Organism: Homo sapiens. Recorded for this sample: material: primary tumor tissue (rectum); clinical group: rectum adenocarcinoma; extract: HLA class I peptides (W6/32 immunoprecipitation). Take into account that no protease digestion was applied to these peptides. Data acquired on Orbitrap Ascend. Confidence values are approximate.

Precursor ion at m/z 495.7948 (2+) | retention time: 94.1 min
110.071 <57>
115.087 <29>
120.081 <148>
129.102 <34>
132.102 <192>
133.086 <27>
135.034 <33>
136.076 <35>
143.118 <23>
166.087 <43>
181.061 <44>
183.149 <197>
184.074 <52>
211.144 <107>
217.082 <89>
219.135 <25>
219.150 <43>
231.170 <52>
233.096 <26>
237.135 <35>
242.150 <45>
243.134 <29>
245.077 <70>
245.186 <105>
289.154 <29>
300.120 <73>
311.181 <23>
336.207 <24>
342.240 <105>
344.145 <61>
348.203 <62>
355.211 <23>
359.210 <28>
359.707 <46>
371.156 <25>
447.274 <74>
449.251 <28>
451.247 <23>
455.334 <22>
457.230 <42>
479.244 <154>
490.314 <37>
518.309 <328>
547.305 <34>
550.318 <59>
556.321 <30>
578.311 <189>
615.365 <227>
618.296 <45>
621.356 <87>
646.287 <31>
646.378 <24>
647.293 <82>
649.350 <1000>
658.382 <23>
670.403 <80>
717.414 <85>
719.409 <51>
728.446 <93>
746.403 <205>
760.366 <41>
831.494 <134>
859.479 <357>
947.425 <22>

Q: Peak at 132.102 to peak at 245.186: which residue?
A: The separation is 113.084, consistent with leucine or isoleucine (L/I) at residue mass 113.084.

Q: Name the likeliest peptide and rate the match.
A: MPLHVAPLL [98%]

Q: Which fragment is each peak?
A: [(110.07, "imm. H"), (132.10, "y_1"), (183.15, "int. PL-CO"), (211.14, "int. PL"), (237.14, "int. HV"), (245.19, "y_2"), (342.24, "y_3"), (348.20, "int. PLH"), (447.27, "int. PLHV"), (451.25, "a_4"), (479.24, "b_4"), (518.31, "int. PLHVA"), (550.32, "a_5"), (578.31, "b_5"), (615.37, "int. PLHVAP"), (621.36, "a_6"), (649.35, "b_6"), (746.40, "b_7"), (831.49, "a_8"), (859.48, "b_8")]

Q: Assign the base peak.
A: Assignment for m/z 649.350: b_6, i.e. the first 6 residues (MPLHVA), charge 1+.

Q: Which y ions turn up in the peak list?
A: y1, y2 and y3.

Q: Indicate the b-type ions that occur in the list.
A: b4, b5, b6, b7 and b8.

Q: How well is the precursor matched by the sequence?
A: Compared with the calculated m/z (495.7939), the error amounts to +1.9 ppm.